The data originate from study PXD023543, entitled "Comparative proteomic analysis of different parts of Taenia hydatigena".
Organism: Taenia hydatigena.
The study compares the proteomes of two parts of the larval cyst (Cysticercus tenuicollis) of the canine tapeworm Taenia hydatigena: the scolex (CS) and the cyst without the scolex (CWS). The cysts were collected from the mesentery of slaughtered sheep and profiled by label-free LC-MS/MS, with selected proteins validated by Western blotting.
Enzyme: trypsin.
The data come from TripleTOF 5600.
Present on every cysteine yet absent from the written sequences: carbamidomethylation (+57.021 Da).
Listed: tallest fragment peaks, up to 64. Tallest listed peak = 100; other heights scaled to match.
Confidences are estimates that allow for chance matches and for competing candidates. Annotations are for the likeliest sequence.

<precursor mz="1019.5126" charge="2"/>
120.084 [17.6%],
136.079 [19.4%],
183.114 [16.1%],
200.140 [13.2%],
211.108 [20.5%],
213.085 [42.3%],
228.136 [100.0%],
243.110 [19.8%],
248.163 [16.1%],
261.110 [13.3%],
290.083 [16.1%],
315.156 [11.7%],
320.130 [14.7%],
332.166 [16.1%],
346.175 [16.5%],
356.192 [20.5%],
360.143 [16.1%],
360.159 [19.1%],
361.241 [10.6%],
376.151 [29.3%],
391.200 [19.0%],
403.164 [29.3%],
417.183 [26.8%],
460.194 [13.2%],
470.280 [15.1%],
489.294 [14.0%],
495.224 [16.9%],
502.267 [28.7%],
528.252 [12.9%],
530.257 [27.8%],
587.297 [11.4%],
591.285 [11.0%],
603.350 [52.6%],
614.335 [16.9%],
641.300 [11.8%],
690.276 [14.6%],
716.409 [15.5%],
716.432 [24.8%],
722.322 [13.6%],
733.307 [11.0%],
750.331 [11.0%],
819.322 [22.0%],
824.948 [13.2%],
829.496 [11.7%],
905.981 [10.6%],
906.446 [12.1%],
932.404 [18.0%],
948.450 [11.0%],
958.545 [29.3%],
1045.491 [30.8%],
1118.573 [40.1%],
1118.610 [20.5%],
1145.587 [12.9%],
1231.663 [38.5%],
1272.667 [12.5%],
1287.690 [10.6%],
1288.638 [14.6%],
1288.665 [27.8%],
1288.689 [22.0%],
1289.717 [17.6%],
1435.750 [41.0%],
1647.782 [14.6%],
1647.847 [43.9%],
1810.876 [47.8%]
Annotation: 248.163 is y2+, 361.241 is y3+, 489.294 is y4+, 603.350 is y5+, 716.432 is y6+, 829.496 is y7+, 958.545 is y8+, 1118.573 is y9+, 1231.663 is y10+, 1288.689 is y11+, 1435.750 is y12+, 1647.847 is y14+, 1810.876 is y15+, 228.136 is b2+, 391.200 is b3+, 750.331 is b6+, 211.108 is b2-NH3+, 733.307 is b6-NH3+, 200.140 is a2+, 213.085 is internal-PD, 356.192 is internal-LNQ, 403.164 is internal-LCE, 530.257 is internal-PDFGL, 120.084 is F immonium
Candidate peptides:
1) INYPDFGLCELLNQLTK: 99%
PTMs: only the fixed ones
Elemental formula: C92H144N22O28S
Monoisotopic mass: 2037.0241 Da
Precursor error: -6.6 ppm
Backbone bonds with an ion: 13 of 16
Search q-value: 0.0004
Precursor neutral mass: 2037.011 Da
Residues the ladder does not order: I1-N2, P4-D5, T16-K17